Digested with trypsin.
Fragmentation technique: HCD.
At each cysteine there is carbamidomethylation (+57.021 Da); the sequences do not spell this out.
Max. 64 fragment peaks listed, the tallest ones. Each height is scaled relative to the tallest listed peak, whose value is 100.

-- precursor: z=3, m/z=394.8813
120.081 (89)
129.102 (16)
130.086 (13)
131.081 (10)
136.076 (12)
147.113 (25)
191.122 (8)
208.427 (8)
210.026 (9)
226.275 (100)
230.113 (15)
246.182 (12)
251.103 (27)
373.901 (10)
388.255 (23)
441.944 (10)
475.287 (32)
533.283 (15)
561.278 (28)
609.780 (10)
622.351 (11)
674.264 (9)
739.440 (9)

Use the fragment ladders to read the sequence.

Taking the precursor at m/z 394.8813 with its charge of 3+, we get a neutral mass of 1181.622 Da.

Reading from the C-terminal end, the y series starts at water plus a proton (19.018):
y1 147.113: +128.095 = K
y2 246.182: +99.069 = V
y4 388.255: +142.073 = tentatively A + A
y5 475.287: +87.032 = S
y6 622.351: +147.064 = F
What remains between the final y ion and the whole peptide (MH+)? 560.28 = a gap, left open

These singly charged ions give only part of the sequence: <gap 560.28>FS<gap 142.073>VK.

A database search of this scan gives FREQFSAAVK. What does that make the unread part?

FREQ accounts for the 560.28 gap (calc. 560.271).
AA accounts for the 142.073 gap (calc. 142.074).
Whole peptide: calculated 1181.619 Da, measured 1181.622.

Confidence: confident
Annotation:
147.11 y1
246.18 y2
388.26 y4
475.29 y5
622.35 y6
561.28 b4
129.10 y1-H2O
130.09 y1-NH3
533.28 a4
230.11 internal SAA
120.08 immonium F